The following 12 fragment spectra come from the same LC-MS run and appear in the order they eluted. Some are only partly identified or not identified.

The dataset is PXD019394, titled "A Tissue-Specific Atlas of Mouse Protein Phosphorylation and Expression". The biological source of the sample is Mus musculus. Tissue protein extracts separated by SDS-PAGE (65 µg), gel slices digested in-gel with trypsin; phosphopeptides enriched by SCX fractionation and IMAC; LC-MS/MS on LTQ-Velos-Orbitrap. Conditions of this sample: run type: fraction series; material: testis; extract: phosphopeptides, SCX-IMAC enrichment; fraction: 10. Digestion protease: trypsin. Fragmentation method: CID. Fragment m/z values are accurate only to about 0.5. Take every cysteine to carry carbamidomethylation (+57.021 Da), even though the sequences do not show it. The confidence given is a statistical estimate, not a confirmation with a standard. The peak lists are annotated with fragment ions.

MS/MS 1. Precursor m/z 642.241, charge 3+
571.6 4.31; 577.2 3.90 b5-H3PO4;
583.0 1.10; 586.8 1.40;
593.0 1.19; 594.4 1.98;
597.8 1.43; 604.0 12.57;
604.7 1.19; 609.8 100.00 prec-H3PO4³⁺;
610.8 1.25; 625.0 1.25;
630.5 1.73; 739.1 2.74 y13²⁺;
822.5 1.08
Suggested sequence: S(ph)NS(ph)PENKYSDSTGHNK - tentative, 40%; or SNS(ph)PENKYSDS(ph)TGHNK - speculative, 15%; or SNS(ph)PENKYS(ph)DSTGHNK - speculative, 10%; or S(ph)NSPENKYSDS(ph)TGHNK - speculative, 5%; or anything else - speculative, 30%
The doubt is over which residue is modified.

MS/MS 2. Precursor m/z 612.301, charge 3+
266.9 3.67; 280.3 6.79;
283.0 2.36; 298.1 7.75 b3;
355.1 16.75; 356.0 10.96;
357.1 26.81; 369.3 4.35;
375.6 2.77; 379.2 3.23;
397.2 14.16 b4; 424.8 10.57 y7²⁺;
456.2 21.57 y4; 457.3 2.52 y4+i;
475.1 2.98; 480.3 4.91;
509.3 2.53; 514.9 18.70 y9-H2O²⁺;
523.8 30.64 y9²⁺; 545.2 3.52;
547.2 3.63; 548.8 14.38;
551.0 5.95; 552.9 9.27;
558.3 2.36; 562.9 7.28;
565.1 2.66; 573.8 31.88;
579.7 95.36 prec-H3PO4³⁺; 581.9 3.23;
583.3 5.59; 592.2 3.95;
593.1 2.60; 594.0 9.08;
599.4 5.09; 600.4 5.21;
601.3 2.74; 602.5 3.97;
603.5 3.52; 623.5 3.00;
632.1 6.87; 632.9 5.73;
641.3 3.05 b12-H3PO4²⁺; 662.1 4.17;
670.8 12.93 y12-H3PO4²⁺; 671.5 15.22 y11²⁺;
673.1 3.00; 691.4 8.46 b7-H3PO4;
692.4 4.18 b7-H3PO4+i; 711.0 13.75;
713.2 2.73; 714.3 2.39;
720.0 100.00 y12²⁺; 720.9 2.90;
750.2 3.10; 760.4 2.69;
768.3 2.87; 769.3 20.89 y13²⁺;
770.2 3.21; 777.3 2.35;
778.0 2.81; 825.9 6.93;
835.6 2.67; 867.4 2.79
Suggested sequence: SPLVPKS(ph)PTPKS(ph)PPSR - good, 85%; or SPLVPKSPT(ph)PKS(ph)PPSR - speculative, 10%
The doubt is over which residue is modified.

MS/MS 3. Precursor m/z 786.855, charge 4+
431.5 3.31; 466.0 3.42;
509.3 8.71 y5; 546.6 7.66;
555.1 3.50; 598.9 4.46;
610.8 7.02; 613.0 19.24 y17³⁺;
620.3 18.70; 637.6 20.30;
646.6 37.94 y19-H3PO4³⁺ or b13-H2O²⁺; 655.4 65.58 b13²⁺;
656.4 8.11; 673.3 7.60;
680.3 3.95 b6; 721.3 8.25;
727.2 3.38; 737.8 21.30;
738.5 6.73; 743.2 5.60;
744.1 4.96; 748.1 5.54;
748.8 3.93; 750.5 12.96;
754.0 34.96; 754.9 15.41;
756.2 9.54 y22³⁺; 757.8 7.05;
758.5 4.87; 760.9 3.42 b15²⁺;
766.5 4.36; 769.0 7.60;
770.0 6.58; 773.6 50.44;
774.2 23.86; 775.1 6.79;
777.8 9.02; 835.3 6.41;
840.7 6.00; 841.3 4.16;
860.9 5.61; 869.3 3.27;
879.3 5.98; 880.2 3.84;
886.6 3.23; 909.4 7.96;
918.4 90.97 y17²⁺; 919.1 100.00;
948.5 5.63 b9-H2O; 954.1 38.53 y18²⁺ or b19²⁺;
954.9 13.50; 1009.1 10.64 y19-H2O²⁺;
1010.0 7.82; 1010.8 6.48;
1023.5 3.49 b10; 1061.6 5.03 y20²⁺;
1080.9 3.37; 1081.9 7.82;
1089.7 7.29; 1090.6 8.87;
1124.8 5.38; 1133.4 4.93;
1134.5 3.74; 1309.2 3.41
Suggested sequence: EHANIDAQSGSQAPNPSTTIS(ph)PGKS(ph)PPPAK - tentative, 50%; or EHANIDAQSGSQAPNPS(ph)TTISPGKS(ph)PPPAK - speculative, 10%; or EHANIDAQSGSQAPNPS(ph)TTIS(ph)PGKSPPPAK - speculative, 5%; or EHANIDAQSGSQAPNPSTT(ph)ISPGKS(ph)PPPAK - speculative, 5%; or anything else - speculative, 30%
The doubt is over which residue is modified.

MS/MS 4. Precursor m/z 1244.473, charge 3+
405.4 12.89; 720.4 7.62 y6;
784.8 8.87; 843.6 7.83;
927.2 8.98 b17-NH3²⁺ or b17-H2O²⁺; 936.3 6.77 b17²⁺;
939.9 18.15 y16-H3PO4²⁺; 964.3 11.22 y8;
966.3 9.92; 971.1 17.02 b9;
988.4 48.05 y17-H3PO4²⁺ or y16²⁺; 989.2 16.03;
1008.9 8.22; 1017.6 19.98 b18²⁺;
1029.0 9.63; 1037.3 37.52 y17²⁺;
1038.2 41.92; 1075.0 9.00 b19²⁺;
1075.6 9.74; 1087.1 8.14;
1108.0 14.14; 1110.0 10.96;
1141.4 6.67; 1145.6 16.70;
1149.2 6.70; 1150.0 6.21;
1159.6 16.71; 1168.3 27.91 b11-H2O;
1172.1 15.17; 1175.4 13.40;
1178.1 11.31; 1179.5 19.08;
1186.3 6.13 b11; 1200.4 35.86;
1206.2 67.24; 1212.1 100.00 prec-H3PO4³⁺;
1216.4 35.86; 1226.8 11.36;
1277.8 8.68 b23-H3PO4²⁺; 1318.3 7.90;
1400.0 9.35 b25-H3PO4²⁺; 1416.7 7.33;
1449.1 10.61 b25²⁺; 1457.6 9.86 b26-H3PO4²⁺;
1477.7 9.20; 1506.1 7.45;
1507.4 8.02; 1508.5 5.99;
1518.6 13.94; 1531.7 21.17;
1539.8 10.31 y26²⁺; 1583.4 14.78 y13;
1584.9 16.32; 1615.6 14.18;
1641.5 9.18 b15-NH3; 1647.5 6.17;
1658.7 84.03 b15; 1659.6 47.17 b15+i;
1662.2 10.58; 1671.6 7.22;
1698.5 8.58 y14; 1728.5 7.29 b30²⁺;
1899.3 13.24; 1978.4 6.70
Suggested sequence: TVSTQHSTESQDNDQPDYDS(ph)VAS(ph)DEDTDVETR - good, 85%; or TVSTQHSTESQDNDQPDYDSVAS(ph)DEDT(ph)DVETR - speculative, 5%; or TVSTQHSTESQDNDQPDYDS(ph)VASDEDT(ph)DVETR - speculative, 5%
The doubt is over which residue is modified.

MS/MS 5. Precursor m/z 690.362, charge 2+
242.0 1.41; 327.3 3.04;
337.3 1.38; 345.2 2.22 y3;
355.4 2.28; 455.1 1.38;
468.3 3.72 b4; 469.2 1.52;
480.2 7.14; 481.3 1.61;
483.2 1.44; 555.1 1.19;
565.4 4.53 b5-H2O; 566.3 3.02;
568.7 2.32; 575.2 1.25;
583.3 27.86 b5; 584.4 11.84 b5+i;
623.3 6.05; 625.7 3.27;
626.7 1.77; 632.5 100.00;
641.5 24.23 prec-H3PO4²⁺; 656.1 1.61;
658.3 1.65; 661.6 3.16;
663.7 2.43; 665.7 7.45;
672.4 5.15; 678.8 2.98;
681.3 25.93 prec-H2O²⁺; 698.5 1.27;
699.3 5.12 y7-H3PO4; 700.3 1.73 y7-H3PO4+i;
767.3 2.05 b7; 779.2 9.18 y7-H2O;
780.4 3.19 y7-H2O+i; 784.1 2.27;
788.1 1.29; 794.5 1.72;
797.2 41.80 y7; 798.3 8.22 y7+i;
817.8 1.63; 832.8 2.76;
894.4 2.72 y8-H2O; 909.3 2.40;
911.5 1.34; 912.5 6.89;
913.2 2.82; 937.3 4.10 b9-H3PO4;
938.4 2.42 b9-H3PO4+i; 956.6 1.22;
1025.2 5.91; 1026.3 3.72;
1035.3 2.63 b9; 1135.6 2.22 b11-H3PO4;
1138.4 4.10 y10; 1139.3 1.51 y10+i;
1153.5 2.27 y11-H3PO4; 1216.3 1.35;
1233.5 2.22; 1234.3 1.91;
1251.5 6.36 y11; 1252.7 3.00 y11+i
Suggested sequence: KLLLDPSST(ph)PTK - tentative, 60%; or KLLLDPSS(ph)TPTK - speculative, 30%; or KLLLDPS(ph)STPTK - speculative, 10%
The doubt is over which residue is modified.

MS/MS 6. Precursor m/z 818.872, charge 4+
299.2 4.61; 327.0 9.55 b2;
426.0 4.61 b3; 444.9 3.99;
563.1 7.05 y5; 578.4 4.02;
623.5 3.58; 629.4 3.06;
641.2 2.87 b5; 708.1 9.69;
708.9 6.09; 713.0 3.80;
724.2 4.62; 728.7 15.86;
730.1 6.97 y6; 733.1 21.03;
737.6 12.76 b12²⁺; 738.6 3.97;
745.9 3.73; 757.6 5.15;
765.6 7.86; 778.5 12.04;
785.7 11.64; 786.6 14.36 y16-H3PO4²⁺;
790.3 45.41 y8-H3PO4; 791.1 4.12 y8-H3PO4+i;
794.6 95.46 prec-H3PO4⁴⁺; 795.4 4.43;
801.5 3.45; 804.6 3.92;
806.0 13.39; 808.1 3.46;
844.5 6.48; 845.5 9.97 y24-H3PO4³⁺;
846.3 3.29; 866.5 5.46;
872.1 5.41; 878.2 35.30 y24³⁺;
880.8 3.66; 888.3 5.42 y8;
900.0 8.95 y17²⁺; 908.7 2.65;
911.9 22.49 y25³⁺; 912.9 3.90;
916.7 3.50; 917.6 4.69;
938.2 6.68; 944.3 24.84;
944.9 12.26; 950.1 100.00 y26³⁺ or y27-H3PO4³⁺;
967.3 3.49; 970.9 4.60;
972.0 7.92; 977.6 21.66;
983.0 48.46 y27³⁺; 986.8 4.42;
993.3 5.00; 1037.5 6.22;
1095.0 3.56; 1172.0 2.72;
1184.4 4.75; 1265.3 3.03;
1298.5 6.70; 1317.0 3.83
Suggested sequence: YYVNTTTNETTWERPSSSPGISAS(ph)PGPHR - good, 90%; or YYVNTTTNETTWERPSSSPGIS(ph)ASPGPHR - speculative, 5%
The doubt is over which residue is modified.

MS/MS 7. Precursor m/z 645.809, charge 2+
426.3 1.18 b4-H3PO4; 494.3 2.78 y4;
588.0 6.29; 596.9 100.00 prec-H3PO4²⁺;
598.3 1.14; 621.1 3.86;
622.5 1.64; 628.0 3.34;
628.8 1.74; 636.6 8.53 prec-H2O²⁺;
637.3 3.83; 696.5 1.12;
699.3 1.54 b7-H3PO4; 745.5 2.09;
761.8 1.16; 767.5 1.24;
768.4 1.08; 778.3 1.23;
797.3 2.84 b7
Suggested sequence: RSIS(ph)ASDLSFK - tentative, 45%; or RS(ph)ISASDLSFK - tentative, 40%
The doubt is over which residue is modified.

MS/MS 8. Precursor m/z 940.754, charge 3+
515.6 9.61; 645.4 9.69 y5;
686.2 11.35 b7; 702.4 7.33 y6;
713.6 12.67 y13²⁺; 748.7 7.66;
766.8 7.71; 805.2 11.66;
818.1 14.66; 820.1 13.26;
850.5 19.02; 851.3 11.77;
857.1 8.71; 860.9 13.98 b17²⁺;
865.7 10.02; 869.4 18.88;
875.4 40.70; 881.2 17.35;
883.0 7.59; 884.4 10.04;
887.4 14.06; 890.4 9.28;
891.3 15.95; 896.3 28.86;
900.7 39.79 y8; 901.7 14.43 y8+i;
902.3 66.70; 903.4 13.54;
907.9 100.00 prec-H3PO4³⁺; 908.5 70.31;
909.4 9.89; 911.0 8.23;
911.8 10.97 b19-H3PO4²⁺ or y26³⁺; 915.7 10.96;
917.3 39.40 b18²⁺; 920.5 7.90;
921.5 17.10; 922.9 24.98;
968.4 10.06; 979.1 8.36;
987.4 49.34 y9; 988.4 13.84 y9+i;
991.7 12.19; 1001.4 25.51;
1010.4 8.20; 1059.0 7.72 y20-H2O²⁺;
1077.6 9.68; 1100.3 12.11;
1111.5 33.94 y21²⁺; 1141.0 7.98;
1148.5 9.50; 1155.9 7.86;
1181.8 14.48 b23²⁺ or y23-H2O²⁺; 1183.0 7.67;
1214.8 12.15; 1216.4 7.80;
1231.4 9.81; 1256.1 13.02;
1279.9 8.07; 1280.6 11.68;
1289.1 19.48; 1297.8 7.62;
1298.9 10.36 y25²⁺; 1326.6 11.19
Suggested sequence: SHSESASPSALSSS(ph)PNNLSPTGWSQPK - tentative, 40%; or SHSESASPSALS(ph)SSPNNLSPTGWSQPK - speculative, 20%; or SHSESASPSALSS(ph)SPNNLSPTGWSQPK - speculative, 15%; or SHSESASPS(ph)ALSSSPNNLSPTGWSQPK - speculative, 10%; or anything else - speculative, 15%
The doubt is over which residue is modified.

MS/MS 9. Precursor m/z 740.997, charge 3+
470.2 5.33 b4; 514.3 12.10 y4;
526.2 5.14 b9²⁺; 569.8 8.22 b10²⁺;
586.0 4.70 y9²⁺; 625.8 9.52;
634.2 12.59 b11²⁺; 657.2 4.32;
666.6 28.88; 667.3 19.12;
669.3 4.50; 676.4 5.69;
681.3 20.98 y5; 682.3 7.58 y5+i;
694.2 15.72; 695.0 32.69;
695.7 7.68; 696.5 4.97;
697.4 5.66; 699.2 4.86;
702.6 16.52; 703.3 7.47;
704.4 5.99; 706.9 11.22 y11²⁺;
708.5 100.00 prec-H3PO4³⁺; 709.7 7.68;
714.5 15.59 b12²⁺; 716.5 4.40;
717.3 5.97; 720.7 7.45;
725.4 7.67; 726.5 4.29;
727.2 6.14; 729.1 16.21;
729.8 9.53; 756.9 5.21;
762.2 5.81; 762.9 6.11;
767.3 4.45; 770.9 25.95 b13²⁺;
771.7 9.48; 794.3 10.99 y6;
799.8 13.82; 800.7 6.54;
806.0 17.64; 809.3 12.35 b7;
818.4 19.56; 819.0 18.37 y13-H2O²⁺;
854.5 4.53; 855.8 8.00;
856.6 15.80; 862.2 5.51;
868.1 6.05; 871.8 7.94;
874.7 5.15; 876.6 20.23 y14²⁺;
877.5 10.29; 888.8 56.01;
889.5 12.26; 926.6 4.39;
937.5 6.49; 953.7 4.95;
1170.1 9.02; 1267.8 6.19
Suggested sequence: GHFQPLENQSECLS(ph)PELR - firm, 99%

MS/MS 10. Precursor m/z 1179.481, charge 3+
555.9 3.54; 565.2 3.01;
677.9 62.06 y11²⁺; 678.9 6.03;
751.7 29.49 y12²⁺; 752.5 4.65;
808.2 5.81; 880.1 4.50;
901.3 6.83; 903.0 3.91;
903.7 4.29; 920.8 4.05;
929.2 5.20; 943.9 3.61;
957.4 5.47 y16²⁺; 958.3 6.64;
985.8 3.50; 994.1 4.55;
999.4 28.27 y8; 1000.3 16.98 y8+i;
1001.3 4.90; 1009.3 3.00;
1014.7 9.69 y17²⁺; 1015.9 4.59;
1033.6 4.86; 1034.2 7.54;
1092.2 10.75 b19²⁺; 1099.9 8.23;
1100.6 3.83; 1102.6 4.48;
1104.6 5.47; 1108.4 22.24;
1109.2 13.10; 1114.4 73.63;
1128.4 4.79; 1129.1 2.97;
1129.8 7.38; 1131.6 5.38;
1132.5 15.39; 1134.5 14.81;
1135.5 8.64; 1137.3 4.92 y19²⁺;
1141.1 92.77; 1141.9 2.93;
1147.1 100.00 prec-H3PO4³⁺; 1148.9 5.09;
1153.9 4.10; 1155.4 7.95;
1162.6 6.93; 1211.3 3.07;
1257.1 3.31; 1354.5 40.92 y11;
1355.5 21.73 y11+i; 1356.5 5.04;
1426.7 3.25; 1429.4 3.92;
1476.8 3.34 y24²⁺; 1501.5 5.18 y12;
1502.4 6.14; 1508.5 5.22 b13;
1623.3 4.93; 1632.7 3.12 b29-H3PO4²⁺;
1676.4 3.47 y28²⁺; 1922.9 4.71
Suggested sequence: GKGNVETS(ph)S(ph)EDEDDLADLFPEEPGFEHAWR - tentative, 40%; or GKGNVET(ph)SS(ph)EDEDDLADLFPEEPGFEHAWR - speculative, 25%; or GKGNVET(ph)S(ph)SEDEDDLADLFPEEPGFEHAWR - speculative, 25%
The doubt is over which residue is modified.

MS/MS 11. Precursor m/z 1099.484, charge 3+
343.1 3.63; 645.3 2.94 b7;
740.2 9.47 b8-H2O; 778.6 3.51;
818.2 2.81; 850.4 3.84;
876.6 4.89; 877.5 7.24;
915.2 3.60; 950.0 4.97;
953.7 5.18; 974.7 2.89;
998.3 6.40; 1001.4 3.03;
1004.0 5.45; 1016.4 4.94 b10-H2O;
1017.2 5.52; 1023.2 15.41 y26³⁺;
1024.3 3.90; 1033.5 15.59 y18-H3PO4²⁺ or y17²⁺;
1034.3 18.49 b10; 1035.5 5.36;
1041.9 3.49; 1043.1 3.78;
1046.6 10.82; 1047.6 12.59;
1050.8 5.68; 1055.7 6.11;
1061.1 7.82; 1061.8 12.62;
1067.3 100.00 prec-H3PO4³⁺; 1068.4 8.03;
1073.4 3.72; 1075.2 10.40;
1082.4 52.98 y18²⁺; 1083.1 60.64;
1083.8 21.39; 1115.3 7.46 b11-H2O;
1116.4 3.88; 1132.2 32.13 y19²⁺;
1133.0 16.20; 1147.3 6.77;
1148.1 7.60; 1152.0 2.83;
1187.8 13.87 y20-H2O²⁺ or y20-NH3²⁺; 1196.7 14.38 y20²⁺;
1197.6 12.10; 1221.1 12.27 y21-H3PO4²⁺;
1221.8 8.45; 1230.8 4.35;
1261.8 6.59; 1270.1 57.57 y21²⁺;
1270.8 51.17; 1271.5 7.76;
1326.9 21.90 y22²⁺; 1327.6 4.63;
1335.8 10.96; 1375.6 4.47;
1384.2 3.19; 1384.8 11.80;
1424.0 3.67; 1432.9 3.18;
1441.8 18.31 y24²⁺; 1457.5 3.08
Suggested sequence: ASAGQDDIFEVPESVVSDMEEERS(ph)PSHLR - tentative, 60%; or ASAGQDDIFEVPESVVSDMEEERSPS(ph)HLR - speculative, 15%; or ASAGQDDIFEVPESVVS(ph)DMEEERSPSHLR - speculative, 5%; or anything else - speculative, 20%
The doubt is over which residue is modified.

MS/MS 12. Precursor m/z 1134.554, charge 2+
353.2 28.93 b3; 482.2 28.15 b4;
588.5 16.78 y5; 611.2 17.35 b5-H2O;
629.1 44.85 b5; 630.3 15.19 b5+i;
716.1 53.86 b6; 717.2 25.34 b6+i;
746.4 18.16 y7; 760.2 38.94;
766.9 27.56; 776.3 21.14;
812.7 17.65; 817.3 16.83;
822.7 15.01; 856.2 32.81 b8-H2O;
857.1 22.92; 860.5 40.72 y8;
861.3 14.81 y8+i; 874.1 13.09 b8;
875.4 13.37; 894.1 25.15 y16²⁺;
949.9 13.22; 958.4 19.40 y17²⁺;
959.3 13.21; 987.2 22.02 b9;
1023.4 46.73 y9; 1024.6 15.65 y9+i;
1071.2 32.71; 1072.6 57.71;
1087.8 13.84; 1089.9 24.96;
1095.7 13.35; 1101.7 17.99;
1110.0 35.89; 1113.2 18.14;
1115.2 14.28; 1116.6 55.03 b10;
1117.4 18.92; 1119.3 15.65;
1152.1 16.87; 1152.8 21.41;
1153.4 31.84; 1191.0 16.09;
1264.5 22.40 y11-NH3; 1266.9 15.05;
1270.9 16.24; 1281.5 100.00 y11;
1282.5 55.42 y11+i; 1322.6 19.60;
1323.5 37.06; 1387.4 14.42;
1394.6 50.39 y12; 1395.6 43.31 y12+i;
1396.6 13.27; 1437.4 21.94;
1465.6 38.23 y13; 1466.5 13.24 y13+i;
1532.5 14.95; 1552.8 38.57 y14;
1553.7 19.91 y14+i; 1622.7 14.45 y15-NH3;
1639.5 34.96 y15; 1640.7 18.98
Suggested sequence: (pyro)-QLQEFSSAIEEYNSALAEKK - firm, 99%